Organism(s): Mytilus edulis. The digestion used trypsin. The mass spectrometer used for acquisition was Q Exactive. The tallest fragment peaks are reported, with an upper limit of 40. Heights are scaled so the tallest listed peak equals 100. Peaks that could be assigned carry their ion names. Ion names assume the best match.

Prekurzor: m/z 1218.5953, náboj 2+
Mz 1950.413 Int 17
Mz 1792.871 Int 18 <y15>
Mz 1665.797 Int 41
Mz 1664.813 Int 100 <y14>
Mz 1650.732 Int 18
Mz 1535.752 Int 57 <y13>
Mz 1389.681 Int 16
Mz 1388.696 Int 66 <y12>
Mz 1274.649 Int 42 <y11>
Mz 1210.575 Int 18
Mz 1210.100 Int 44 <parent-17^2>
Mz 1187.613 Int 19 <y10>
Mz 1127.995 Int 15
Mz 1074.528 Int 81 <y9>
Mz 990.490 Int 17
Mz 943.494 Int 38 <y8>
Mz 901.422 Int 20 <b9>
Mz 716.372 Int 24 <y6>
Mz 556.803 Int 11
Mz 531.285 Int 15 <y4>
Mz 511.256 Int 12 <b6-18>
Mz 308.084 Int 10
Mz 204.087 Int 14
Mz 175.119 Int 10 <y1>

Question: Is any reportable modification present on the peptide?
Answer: The answer is no.

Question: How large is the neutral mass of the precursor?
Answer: Neutral mass: 2435.176 Da; formula: (m/z − 1.00728) × 2.

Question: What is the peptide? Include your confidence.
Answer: GTLGEADKEFNSIMNLANEVQR 0.99

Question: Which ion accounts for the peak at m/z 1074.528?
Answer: The peak at m/z 1074.528 is y9: the last 9 residues (MNLANEVQR), charge 1+.

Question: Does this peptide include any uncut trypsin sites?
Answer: Missed sites: 1, after K8.

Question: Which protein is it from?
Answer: F-actin cross-linking protein (MEDL_7186, A0A8S3Q5J1), residues 553 to 574.